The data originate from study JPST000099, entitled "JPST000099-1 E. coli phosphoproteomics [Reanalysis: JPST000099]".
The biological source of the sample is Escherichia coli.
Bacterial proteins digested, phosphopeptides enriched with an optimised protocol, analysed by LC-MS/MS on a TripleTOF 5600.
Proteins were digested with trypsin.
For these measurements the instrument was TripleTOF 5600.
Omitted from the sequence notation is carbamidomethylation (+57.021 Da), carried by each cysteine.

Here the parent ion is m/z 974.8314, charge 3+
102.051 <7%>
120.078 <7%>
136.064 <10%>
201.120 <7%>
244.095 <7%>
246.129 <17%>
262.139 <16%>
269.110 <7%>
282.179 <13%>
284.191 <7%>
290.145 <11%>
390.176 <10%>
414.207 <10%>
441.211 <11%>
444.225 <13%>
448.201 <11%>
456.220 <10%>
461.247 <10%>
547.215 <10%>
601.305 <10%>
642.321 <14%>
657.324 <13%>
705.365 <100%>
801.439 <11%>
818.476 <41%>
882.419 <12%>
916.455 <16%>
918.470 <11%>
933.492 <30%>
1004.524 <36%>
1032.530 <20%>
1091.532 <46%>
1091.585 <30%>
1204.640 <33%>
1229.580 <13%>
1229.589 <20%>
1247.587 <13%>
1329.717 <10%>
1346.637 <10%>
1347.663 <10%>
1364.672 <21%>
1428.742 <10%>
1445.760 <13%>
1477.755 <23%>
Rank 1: FNQLATEIDNTVVLCISADLPFAQSR
P(correct): 0.90
Modifications: only the fixed ones; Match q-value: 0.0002; Protein match: Thiol peroxidase (tpx, P0A864); Order taken from the database: F1-Q3, L4-T11, D19-L20, P21-F22, A23-R26
Peaks accounted for:
m/z 120.08: immonium F
m/z 390.18: b3
m/z 444.23: y4-NH3
m/z 461.25: y4
m/z 657.32: b6-H2O
m/z 705.37: y6
m/z 801.44: y7-NH3
m/z 916.46: y8-NH3
m/z 933.49: y8
m/z 1004.52: y9
m/z 1091.53: y10
m/z 1204.64: y11
m/z 1229.58: b11-H2O
m/z 1247.59: b11
m/z 1346.64: b12
m/z 1364.67: y12
m/z 1477.76: y13